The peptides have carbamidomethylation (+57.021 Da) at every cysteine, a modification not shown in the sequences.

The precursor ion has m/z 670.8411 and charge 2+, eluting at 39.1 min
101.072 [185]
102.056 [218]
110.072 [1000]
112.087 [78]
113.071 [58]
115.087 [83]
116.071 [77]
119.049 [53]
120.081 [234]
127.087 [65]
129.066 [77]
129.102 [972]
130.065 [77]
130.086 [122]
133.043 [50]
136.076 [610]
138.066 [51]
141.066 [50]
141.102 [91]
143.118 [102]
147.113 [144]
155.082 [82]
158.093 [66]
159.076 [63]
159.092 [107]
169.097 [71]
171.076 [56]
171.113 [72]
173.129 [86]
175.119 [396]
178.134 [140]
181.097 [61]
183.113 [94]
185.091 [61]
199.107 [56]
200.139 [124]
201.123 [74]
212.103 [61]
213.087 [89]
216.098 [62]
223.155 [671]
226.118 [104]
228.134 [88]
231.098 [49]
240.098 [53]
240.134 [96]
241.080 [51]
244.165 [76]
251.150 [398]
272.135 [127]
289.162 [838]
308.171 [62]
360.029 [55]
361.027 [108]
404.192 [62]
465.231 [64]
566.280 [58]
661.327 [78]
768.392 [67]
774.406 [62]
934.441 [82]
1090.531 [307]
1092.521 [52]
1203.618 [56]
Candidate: HLGVCISVAN(deam)NR
Match probability: 0.50
Could also be: HIGVCISVAN(deam)NR, probability 0.50
The I/L forms fit the peaks equally well.
Annotated peaks for the leading candidate: y1 175.119 | y2 289.162 | y3 404.192 | y6 661.327 | y7 774.406 | y8 934.441 | y10 1090.531 | y11 1203.618 | b2 251.150 | b3 308.171 | y1-17 158.093 | y2-17 272.135 | a2 223.155 | internal LG-28 143.118 | internal LG 171.113 | internal IS-28 173.129 | internal IS-18 183.113 | internal IS 201.123 | imm H 110.072 | imm R-17 112.087 | imm C(cam) 133.043

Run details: The sample comes from Homo sapiens. Digestion: trypsin. Peptides were fragmented with HCD.